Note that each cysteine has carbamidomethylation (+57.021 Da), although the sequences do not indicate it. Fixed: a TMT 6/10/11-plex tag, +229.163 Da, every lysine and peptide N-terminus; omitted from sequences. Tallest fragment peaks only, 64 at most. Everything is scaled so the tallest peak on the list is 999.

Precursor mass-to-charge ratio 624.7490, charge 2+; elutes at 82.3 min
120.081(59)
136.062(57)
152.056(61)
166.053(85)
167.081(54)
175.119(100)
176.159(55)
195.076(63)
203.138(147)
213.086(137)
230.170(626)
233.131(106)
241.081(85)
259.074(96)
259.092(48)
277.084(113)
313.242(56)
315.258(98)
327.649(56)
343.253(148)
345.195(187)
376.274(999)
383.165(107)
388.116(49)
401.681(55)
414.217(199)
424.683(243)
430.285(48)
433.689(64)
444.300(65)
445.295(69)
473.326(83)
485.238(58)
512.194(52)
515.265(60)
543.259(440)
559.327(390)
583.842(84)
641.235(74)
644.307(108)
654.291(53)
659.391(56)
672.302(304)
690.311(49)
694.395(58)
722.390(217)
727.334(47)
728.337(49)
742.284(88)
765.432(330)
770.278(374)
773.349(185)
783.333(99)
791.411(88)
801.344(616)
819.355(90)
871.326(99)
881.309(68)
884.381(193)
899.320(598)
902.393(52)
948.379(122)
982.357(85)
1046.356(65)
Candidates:
#1 DS[+79.9663]EEEM[+15.9949]LA | 0.99
Modified residues: phosphorylation on S2 and oxidation on M6 | Chemical formula: C44[13C]4H79N9[15N]O24PS | Share of listed intensity explained: 43% | Bond coverage: 6 of 7 | Species: Homo sapiens | Order not shown by the fragments: L7-A8
Peak annotations:
y2 203.138
b1 345.195
b2 512.194
b3 641.235
b4 770.278
b5 899.320
b6 1046.356
b2-98 414.217
b3-98 543.259
b4-98 672.302
b5-98 801.344
b5-18 881.309
b6-98 948.379
b6-64 982.357
a4 742.284
a5 871.326
intact tag 230.170

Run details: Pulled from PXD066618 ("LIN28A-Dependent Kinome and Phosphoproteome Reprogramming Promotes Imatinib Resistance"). Sampled organism(s): Homo sapiens. Experimental condition: material: cells; medium: IMDM with GlutaMAX and 10% fetal bovine serum; extract: pSer/pThr phosphopeptides (Ti4+-IMAC). Enzymatic digestion was performed using trypsin. Instrument: Q Exactive Plus, HCD.